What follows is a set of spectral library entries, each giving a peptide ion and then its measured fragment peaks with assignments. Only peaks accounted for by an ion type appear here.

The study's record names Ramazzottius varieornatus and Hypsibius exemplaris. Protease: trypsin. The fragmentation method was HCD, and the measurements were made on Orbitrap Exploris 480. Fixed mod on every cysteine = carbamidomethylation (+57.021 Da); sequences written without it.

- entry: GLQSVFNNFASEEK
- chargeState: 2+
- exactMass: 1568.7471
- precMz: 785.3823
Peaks
171.113 / 20% (b2)
198.088 / 13% (int(QS-H2O))
216.099 / 10% (int(QS))
262.117 / 7% (int(FN))
276.156 / 11% (y2)
299.171 / 20% (b3)
368.194 / 19% (b4-H2O)
386.204 / 10% (b4)
405.199 / 8% (y3)
467.258 / 12% (b5-H2O)
492.229 / 18% (y4)
563.273 / 18% (y5)
691.323 / 23% (y12-H2O(2+))
710.330 / 10% (y6)
824.382 / 13% (y7)
921.398 / 8% (y8-NH3)
938.421 / 32% (y8)
1085.489 / 100% (y9)
1184.555 / 28% (y10)
1271.598 / 54% (y11)
$$$$
P(correct): 99%